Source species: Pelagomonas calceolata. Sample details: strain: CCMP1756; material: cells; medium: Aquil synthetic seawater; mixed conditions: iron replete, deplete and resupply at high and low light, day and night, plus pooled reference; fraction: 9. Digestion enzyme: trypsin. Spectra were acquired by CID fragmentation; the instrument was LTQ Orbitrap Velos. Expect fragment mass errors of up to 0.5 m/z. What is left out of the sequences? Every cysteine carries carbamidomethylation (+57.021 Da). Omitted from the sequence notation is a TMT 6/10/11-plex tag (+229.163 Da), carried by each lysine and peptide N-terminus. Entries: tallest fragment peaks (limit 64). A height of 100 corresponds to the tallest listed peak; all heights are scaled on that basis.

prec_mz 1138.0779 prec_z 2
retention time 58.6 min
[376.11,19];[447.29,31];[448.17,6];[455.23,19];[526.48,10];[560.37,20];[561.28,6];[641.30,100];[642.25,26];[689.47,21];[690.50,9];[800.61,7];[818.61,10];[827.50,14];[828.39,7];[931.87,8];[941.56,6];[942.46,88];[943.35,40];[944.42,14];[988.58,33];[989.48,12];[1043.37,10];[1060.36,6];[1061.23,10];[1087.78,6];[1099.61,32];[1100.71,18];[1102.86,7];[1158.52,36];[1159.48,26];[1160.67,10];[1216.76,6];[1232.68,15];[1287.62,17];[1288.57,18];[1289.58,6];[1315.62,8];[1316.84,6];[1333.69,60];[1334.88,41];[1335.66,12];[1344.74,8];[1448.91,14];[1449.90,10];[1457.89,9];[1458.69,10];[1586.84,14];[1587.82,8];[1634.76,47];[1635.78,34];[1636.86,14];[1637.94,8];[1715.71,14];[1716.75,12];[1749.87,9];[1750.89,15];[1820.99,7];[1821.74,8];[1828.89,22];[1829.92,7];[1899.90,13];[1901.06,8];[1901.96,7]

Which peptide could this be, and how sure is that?
- PQADWDTDEGLEEIAK (0.99)

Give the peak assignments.
641.30 b4
942.46 b6
1333.69 y10
1634.76 y12
1334.88 y10 M+1
943.35 b6 M+1
1158.52 b8
1635.78 y12 M+1
988.58 y7
1099.61 y8-18
447.29 y2
642.25 b4 M+1
1159.48 b8 M+1
1828.89 b14
689.47 y4
560.37 y3
455.23 b2
1100.71 y8-18 M+1
1287.62 b9
1232.68 y9
827.50 b5
1448.91 y11
1715.71 b13
1586.84 b12
1899.90 b15
1716.75 b13 M+1
989.48 y7 M+1
526.48 b3
1043.37 b7
818.61 y5
1449.90 y11 M+1
690.50 y4 M+1
1749.87 y13
1315.62 y10-18
1587.82 b12 M+1
1901.06 b15 M+1
1829.92 b14 M+1
1820.99 y14
828.39 b5 M+1
561.28 y3 M+1
448.17 y2 M+1

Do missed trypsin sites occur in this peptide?
It has none.

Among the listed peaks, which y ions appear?
y2, y3, y4, y5, y7, y9, y10, y11, y12, y13 and y14.

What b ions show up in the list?
b2, b3, b4, b5, b6, b7, b8, b9, b12, b13, b14 and b15.